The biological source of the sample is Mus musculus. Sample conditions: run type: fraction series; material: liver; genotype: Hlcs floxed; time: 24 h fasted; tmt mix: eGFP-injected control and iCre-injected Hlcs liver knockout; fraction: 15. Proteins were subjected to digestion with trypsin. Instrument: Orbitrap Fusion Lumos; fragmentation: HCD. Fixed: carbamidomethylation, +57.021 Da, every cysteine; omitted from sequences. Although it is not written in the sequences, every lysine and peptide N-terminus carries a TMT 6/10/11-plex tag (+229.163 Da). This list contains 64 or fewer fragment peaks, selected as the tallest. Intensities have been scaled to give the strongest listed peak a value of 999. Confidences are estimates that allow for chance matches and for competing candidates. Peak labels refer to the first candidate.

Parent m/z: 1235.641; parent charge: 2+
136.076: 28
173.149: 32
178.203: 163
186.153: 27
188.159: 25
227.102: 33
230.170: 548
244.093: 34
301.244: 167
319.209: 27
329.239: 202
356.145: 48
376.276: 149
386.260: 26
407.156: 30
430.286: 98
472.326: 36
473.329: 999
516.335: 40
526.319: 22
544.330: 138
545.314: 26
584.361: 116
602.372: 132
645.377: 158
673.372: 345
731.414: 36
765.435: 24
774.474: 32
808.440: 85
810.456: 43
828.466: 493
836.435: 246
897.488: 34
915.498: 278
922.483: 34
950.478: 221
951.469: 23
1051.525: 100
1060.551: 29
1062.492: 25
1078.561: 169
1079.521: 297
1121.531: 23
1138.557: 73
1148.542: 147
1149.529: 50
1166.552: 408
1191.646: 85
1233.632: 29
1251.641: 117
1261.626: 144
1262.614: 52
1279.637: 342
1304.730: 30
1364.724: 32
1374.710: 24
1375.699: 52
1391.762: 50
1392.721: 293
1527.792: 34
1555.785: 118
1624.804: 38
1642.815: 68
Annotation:
y1 +K: 376.276
y2 +P: 473.329
y3 +E: 602.372
y4 +E: 731.414
y5 +P: 828.466
y6 +S: 915.498
y7 +Y: 1078.561
y8 +L: 1191.646
y9 +L: 1304.730
y10 +S: 1391.762
b1 +V: 329.239
b2 +T: 430.286
b3 +N: 544.330
b4 +E: 673.372
b5 +Y: 836.435
b6 +N: 950.478
b7 +E: 1079.521
b8 +S: 1166.552
b9 +L: 1279.637
b10 +L: 1392.721
b11 +Y: 1555.785
b12 +S: 1642.815
y3-H2O: 584.361
y5-H2O: 810.456
y6-H2O: 897.488
y7-H2O: 1060.551
b3-H2O: 526.319
b7-NH3: 1062.492
b8-H2O: 1148.542
b8-NH3: 1149.529
b9-H2O: 1261.626
b9-NH3: 1262.614
b10-H2O: 1374.710
b10-NH3: 1375.699
b12-H2O: 1624.804
a1: 301.244
a3: 516.335
a4: 645.377
a5: 808.440
a6: 922.483
a7: 1051.525
a8: 1138.557
a9: 1251.641
a10: 1364.724
a11: 1527.792
internal PE: 227.102
internal NE: 244.093
internal PEE: 356.145
internal NEY: 407.156
imm Y: 136.076
whole tag: 230.170
Peptide call: VTNEYNESLLYSPEEPK
How sure: 0.99
Competing matches: -
Formula: C105[13C]8H174N22[15N]2O37; Calculated monoisotopic mass: 2469.2681 Da; Share of listed intensity explained: 94%; Bonds covered: 16 of 16; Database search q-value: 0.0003; Species: Mus musculus